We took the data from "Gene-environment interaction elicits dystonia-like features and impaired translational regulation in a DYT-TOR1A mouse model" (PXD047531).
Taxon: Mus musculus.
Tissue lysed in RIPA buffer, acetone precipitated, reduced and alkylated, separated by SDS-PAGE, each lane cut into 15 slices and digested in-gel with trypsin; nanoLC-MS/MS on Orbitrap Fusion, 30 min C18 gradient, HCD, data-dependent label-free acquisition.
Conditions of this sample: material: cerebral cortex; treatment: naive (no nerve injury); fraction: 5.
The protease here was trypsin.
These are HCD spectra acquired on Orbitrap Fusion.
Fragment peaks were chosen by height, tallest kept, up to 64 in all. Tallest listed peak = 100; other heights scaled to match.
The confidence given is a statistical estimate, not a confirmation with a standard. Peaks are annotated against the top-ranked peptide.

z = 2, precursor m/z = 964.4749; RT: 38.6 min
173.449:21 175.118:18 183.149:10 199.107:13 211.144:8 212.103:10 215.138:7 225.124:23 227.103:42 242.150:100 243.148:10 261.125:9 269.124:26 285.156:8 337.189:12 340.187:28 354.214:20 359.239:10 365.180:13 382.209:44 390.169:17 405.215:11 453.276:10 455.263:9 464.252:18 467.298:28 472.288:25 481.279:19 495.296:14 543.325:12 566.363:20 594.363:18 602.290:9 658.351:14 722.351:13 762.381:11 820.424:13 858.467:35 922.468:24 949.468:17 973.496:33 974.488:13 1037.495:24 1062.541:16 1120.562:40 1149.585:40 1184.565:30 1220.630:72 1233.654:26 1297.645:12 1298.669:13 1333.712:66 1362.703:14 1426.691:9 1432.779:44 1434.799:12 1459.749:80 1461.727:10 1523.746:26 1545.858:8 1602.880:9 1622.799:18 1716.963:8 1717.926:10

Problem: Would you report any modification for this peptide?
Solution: Yep: oxidation on M12.

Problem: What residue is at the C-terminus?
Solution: Arginine [R].

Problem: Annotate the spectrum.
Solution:
- 175.118: y1 +R
- 359.239: y3 +AL
- 722.351: y6 +SM[+15.9949]E
- 922.468: y8 +SL
- 1037.495: y9 +D
- 1184.565: y10 +F
- 1297.645: y11 +L
- 1426.691: y12 +E
- 1523.746: y13 +P
- 762.381: y13^2
- 242.150: b2 +LQ
- 405.215: b3 +Y
- 658.351: y6-64
- 858.467: y8-64
- 973.496: y9-64
- 1120.562: y10-64
- 1233.654: y11-64
- 1459.749: y13-64
- 1622.799: y14-64
- 225.124: b2-17
- 340.187: int. PEL
- 390.169: int. YPE

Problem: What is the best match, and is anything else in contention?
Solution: LQYPELFDSLSM[+15.9949]EALR
Confidence: 99%

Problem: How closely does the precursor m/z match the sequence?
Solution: The theoretical value, m/z 964.4771, yields a relative error of -2.3 ppm.